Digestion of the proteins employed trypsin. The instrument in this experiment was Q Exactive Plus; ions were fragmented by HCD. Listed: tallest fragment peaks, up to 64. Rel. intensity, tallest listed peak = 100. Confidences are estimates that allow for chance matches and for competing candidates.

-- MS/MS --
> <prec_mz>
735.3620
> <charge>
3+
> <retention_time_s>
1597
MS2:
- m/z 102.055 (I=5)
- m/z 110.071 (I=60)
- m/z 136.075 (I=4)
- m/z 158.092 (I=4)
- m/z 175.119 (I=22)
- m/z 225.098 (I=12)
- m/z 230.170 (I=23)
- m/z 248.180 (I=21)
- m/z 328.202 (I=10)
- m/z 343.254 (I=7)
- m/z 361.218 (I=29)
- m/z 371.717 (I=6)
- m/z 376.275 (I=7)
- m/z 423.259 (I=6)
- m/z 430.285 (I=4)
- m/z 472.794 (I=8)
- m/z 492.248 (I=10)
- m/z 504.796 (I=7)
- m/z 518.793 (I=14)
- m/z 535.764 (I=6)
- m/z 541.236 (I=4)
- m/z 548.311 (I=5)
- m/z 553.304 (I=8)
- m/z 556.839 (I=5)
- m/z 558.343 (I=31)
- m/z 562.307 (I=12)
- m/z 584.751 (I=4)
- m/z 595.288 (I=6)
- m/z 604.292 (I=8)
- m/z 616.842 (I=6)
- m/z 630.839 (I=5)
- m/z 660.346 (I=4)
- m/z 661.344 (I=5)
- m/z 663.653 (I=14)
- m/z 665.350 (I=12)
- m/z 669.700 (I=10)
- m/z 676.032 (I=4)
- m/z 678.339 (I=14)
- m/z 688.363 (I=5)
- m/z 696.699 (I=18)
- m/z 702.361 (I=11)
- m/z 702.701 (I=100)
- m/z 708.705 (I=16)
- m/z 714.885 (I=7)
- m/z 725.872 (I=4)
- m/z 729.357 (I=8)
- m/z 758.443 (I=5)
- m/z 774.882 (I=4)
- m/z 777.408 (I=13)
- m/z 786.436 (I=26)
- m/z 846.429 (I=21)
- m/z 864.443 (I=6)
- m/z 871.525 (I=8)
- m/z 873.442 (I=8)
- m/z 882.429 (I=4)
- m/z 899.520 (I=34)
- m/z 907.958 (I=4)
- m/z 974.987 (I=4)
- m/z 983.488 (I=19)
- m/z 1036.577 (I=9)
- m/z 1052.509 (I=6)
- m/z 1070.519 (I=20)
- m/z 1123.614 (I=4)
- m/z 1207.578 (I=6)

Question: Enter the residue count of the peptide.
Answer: Length: 17 residues.

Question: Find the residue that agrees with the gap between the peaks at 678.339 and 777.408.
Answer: Between the peaks lies a gap of 99.069, matching valine (V), for which the residue mass is 99.068.

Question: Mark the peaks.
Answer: 175.12 y1; 361.22 y3; 678.34 y6; 777.41 y7; 541.24 y9^2; 584.75 y10^2; 343.25 b1; 430.29 b2; 558.34 b3; 786.44 b5; 899.52 b6; 1036.58 b7; 518.79 b7^2; 1123.61 b8; 562.31 b8^2; 630.84 b9^2; 158.09 y1-NH3; 846.43 y8-H3PO4; 983.49 y9-H3PO4; 492.25 y9-H3PO4^2; 1070.52 y10-H3PO4; 535.76 y10-H3PO4^2; 1207.58 y11-H3PO4; 604.29 y11-H3PO4^2; 774.88 y14-H3PO4^2; 882.43 y16-H3PO4^2; 553.30 b8-H2O^2; 665.35 b10-H3PO4^2; 714.89 b11-H3PO4^2; 873.44 b14-H3PO4^2; 758.44 a5; 871.53 a6; 702.70 prec-H3PO4^3; 729.36 prec-H2O^3; 225.10 int HS; 110.07 Imm-H; 230.17 cleaved tag

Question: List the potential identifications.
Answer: [TMT6plex]-LSQPMLHSHS[Phospho]VTTDSVR
Certainty: confident
Next best: none close

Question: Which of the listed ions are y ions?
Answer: y1, y3, y6, y7, y9 and y10.